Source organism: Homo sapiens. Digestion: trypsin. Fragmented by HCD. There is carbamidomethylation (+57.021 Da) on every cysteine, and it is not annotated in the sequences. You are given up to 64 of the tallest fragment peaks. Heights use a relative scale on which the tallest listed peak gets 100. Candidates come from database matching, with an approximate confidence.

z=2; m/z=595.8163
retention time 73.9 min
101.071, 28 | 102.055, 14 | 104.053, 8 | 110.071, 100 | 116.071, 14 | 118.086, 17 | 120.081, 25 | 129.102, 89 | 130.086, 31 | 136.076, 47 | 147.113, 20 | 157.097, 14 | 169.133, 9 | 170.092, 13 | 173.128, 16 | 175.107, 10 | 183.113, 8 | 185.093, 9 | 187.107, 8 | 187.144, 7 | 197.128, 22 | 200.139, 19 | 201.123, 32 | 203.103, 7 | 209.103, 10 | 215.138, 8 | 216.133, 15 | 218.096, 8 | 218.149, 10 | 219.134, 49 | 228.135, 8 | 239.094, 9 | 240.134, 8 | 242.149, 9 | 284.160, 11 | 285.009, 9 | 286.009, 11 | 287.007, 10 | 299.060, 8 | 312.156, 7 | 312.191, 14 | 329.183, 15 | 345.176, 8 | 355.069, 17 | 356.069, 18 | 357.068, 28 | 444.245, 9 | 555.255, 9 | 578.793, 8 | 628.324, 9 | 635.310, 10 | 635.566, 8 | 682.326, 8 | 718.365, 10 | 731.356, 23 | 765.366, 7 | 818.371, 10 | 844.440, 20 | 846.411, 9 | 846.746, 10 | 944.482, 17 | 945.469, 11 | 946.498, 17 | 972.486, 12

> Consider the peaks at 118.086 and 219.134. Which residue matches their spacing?
Taking the difference yields 101.048, in agreement with threonine (T), residue mass 101.048.

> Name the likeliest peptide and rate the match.
SKEVESALQTV
Chance of being right: 0.99

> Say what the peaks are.
imm(Q) = 101.071; imm(E) = 102.055; y1 = 118.086; y2-H2O = 201.123; b2 = 216.133; y2 = 219.134; y3-H2O = 329.183; b3 = 345.176; b4 = 444.245; b7 = 731.356; b8 = 844.440